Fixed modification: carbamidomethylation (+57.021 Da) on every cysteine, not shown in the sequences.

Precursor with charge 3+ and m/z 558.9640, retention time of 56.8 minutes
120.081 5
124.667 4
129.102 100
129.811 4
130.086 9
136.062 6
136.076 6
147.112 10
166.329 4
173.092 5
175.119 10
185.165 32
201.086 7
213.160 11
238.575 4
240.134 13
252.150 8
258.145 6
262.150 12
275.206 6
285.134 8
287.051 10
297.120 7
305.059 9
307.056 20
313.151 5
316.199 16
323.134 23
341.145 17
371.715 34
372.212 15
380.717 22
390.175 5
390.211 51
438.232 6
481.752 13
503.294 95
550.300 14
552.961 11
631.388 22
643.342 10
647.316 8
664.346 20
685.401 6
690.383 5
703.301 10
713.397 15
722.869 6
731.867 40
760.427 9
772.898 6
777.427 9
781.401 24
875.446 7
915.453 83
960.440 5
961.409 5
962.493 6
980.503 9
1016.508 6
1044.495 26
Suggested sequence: LVGRGTESDEKIQSR (confident)
Precursor mass error: +0.3 ppm
Intensity explained: 62%
Bonds covered: 10 of 14
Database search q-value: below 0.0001
Order taken from the database: G3-E7
Interpreted peaks: 503.294 y(4) | 915.453 b(9) | 390.211 y(3) | 731.867 y(13)²⁺ | 371.715 y(6)-H2O²⁺ | 185.165 a(2) | 1044.495 b(10) | 781.401 y(14)²⁺ | 380.717 y(6)²⁺ | 631.388 y(5) | 316.199 y(5)²⁺ | 713.397 b(7) | 372.212 y(6)-NH3²⁺ | 240.134 int. EK-H2O | 481.752 y(8)²⁺ | 262.150 y(2) | 213.160 b(2) | 552.961 p-H2O³⁺ | 175.119 y(1) | 643.342 b(12)²⁺ | 760.427 y(6) | 252.150 y(4)²⁺ | 258.145 int. EK | 685.401 a(7) | 1016.508 a(10) | 722.869 y(13)-H2O²⁺ | 438.232 y(7)²⁺ | 962.493 y(8)

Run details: This one is from Staphylococcus aureus. Sample conditions: material: cytoplasmic proteins; method: label-free nanoLC-MS/MS. The sample was digested using trypsin.